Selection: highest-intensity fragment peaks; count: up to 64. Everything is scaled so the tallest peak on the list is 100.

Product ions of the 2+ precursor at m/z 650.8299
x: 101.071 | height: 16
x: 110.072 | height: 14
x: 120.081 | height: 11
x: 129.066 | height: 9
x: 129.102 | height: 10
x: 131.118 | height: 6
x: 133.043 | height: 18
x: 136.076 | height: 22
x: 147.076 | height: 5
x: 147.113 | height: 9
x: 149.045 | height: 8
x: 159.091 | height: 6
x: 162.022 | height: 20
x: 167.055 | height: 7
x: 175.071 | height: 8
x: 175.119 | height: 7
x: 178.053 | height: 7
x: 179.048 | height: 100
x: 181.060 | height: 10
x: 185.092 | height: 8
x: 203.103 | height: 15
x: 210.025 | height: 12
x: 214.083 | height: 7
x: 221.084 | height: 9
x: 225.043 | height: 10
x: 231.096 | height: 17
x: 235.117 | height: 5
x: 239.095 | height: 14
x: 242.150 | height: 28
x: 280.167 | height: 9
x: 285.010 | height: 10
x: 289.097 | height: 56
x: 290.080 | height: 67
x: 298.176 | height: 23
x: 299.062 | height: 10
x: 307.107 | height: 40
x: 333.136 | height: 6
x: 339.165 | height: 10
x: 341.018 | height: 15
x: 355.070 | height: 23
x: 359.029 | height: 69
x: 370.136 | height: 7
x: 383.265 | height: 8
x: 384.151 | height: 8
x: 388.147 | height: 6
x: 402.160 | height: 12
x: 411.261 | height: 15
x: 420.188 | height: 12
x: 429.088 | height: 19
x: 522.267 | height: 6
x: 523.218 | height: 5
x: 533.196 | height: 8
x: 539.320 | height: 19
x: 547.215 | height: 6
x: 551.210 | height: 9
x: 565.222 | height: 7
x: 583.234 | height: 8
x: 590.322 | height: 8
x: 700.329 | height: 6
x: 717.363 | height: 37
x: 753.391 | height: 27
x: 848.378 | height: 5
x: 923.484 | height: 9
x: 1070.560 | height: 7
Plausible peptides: {"TEFGIYAVSTGR": 0.90}
PTMs: none; Elemental formula: C58H89N15O19; Mass error: -0.5 ppm; Cleavages seen: 5 of 11; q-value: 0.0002; Measured neutral mass: 1299.645 Da; Order taken from the database: T1-E2, G4-I5, A7-G11
Ion assignments:
* 120.081 = imm(F)
* 136.076 = imm(Y)
* 175.119 = y1
* 203.103 = a2
* 231.096 = b2
* 590.322 = y6
* 753.391 = y7
* 923.484 = y9
* 1070.560 = y10

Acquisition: The proteins had been digested by trypsin. Recorded on Orbitrap Fusion. Fragment peaks have been charge-reduced to 1+ wherever their charge could be determined.